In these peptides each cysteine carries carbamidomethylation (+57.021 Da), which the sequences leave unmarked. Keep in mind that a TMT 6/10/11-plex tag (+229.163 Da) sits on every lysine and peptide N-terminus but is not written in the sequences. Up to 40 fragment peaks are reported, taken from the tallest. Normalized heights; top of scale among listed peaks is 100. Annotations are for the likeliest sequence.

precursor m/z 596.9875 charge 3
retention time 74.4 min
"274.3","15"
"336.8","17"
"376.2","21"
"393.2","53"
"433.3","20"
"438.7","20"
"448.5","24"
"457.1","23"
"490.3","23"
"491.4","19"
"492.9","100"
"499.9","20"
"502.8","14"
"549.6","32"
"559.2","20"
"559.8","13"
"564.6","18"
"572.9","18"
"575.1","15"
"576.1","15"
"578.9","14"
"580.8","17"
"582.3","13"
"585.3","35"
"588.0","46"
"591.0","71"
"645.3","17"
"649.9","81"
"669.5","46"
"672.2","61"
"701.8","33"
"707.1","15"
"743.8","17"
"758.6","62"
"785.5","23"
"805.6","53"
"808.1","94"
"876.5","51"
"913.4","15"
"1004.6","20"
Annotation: 274.3 is y2; 438.7 is y7²⁺; 448.5 is b6-H2O²⁺; 492.9 is b7²⁺; 502.8 is y8²⁺; 559.2 is y9²⁺; 572.9 is b8²⁺; 591.0 is precursor-H2O³⁺; 645.3 is y5; 701.8 is b10²⁺; 758.6 is b11²⁺; 785.5 is b5; 805.6 is y6; 808.1 is b12²⁺; 876.5 is y7; 913.4 is b6; 1004.6 is y8
Assignment: TNINLQACEELVR (99%)
PTMs: only the fixed ones
Formula: C72[13C]4H130N21[15N]O25S
Monoisotopic mass: 1787.9403 Da
Precursor error: +0.2 ppm
Intensity explained: 50%
Observed mass: 1787.941 Da

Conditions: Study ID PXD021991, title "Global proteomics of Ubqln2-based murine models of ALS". Species listed for the study: Homo sapiens and Mus musculus. Cleaved with trypsin. MS/MS fragmentation: CID. Fragment tolerance: 0.5 m/z.